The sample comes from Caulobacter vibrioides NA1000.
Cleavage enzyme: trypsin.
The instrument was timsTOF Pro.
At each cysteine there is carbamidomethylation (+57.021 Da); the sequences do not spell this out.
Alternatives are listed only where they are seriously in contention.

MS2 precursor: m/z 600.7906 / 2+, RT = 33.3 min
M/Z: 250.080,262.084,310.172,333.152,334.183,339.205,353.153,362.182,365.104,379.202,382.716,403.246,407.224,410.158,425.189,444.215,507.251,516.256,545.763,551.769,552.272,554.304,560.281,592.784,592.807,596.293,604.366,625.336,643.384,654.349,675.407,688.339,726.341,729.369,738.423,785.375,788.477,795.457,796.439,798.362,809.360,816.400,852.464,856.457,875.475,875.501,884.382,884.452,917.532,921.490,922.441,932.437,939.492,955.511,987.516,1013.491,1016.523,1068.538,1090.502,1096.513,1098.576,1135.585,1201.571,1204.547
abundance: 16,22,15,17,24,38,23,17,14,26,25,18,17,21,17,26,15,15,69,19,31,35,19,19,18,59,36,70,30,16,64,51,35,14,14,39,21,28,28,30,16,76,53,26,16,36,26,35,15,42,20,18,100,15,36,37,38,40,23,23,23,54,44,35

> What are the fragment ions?
262.084 b2, 554.304 y4, 625.336 y5, 738.423 y6, 795.457 y7, 852.464 y8, 875.501 y9-64, 921.490 y9-18, 939.492 y9, 1068.538 y10-18

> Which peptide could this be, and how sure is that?
1) NM[Oxidation]SGGIAFLM[Oxidation]K (99%)
Another precursor seems to contribute: VEDREVGVEIATGVTVK, 3+, precursor 600.99. Ions: 604.366 y6, 675.407 y7, 785.375 b7, 884.452 b8, 917.532 y9, 1013.491 b9